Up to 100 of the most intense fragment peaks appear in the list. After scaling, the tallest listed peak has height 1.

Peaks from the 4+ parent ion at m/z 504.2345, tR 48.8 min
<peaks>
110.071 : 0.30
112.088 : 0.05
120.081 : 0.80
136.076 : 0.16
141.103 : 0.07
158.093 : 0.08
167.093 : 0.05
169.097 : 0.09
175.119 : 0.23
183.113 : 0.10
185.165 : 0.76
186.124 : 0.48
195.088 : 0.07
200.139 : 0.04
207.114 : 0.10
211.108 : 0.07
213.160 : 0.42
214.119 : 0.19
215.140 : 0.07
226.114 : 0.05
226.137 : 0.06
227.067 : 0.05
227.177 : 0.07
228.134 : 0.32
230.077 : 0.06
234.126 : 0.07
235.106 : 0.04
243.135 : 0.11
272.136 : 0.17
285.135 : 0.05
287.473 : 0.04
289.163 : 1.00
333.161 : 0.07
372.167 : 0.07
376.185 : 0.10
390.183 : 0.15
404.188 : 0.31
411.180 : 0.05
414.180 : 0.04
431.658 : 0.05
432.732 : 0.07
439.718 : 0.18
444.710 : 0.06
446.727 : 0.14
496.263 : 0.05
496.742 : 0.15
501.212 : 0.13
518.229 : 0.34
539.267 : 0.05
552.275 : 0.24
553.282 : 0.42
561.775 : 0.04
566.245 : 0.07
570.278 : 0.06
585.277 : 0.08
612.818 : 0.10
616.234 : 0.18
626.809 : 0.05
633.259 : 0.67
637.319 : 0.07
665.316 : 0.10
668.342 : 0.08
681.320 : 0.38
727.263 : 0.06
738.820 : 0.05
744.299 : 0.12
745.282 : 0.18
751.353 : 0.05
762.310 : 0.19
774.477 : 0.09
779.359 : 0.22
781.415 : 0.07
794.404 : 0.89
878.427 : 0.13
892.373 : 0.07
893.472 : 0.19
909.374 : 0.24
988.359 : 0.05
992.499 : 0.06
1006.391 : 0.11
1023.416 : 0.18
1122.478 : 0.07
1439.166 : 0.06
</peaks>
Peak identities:
ion	m/z
y2	289.163
imm. F	120.081
y5	633.259
internal NV-CO	186.124
b10 2+	553.282
y4	518.229
b2	228.134
y3	404.188
imm. H	110.071
y7	909.374
y1	175.119
y6	762.310
internal NV	214.119
y8	1023.416
y5-NH3	616.234
y6-NH3	745.282
y2-NH3	272.136
b8 2+	446.727
y4-NH3	501.212
y6-H2O	744.299
y8-NH3	1006.391
internal SF-CO	207.114
y1-NH3	158.093
b2-NH3	211.108
internal GH	195.088
internal HSF	372.167
y9	1122.478
internal DN	230.077
b11 2+	626.809
internal FH	285.135
internal GH-CO	167.093
imm. R-NH3	112.088
b9 2+	496.263
y12-NH3 2+	738.820
internal SF	235.106
a2	200.139
Best hit: INVGHSFHVNFEDNDNR
Confidence in the match: near certain
Not ruled out: nothing close
Modifications: none
Chemical formula: C86H124N28O29
Matched intensity: 55%
Protein: Carbonic anhydrase 1 (CA1, P00915)
Location: 61-77
Precursor neutral mass: 2012.909 Da

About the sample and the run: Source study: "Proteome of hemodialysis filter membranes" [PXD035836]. The origin of the sample is Homo sapiens. Proteins adsorbed to used hemodialysis filter membranes from end-stage renal disease patients were eluted with a chaotropic buffer and characterised by shotgun proteomics to define a core membrane-bound proteome. The design covers inter-patient variability (one dialyzer per patient, helixone versus standard polysulfone membranes) and intra-patient stability (four dialyzers of one patient over 10 days). Proteins were proteolysed with trypsin. Dissociation method: HCD.